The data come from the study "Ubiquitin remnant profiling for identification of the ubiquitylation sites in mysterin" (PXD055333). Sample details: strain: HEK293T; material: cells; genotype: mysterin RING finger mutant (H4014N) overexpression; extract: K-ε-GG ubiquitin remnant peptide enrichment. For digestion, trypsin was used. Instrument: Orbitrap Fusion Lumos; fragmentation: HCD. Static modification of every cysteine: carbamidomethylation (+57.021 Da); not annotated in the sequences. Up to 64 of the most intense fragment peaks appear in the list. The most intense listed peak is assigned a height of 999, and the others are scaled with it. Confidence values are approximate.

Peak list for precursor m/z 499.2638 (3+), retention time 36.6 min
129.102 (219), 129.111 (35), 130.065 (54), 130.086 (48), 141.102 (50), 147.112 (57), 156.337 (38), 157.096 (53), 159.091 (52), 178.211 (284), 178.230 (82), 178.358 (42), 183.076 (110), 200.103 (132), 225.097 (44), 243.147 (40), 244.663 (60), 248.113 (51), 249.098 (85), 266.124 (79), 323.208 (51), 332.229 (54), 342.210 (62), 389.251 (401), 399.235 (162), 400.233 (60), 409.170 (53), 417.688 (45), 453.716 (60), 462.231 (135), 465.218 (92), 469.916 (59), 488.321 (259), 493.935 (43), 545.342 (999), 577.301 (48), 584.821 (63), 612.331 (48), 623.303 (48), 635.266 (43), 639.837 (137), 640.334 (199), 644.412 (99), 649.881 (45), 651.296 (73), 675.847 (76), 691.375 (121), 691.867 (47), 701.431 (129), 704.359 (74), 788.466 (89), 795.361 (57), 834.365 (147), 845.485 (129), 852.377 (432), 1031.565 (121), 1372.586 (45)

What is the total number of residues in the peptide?
Residue count: 13.

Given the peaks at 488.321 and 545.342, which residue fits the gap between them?
The gap equals 57.021 and corresponds to glycine (G), which has a residue mass of 57.021.

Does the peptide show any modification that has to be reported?
The answer is yes: a diglycine remnant of ubiquitin on K12.

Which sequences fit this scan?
{"AQQHWGSGVGVK[GG]K": "99%"}

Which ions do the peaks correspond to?
129.102: y1-H2O
130.086: y1-NH3
147.112: y1
157.096: internal-GV
159.091: W immonium
183.076: b2-NH3
200.103: b2
244.663: y3++
266.124: internal-QH
389.251: y2
399.235: internal-GVK[GG]
417.688: b8-H2O++
465.218: b4
488.321: y3
545.342: y4
584.821: y10++
623.303: a5
639.837: y11-H2O++
640.334: y11-NH3++
644.412: y5
651.296: b5
701.431: y6
704.359: y12-NH3++
788.466: y7
795.361: b7
834.365: b8-H2O
845.485: y8
852.377: b8
1031.565: y9